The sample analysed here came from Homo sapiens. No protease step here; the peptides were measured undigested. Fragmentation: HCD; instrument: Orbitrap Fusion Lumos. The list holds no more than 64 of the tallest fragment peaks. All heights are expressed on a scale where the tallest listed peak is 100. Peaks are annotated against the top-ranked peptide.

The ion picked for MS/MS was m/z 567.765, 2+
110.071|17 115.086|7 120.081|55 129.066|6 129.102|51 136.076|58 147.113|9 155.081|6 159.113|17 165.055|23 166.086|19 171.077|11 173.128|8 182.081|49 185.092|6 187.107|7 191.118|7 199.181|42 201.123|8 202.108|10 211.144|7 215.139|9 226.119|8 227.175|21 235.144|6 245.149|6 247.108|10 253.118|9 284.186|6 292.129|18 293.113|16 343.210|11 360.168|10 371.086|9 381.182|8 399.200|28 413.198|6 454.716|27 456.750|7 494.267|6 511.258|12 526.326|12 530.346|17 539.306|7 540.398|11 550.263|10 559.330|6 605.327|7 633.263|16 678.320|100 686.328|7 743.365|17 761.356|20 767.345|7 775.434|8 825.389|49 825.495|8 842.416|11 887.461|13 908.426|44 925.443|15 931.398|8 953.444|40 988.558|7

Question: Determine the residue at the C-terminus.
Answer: That is tyrosine (Y).

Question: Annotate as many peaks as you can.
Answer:
- 120.081: F immonium
- 136.076: Y immonium
- 159.113: a(2)
- 182.081: y(1)
- 187.107: b(2)
- 292.129: y(2)-H2O
- 293.113: y(2)-NH3
- 343.210: b(3)
- 413.198: b(7) 2+
- 678.320: b(6)
- 825.389: b(7)
- 931.398: y(7)-NH3
- 953.444: b(8)

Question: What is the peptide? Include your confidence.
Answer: SVRYGDFQY - 0.99

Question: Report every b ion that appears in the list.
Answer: b2, b3, b6, b7 and b8.

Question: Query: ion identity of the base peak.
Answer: The ion b(6) accounts for m/z 678.320: the first 6 residues (SVRYGD), charge 1+.

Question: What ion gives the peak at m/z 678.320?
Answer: Peak m/z 678.320 -> b(6): the first 6 residues (SVRYGD), charge 1+.

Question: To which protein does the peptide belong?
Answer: E3 ubiquitin-protein ligase UBR2 (UBR2, Q8IWV8), residues 271 to 279.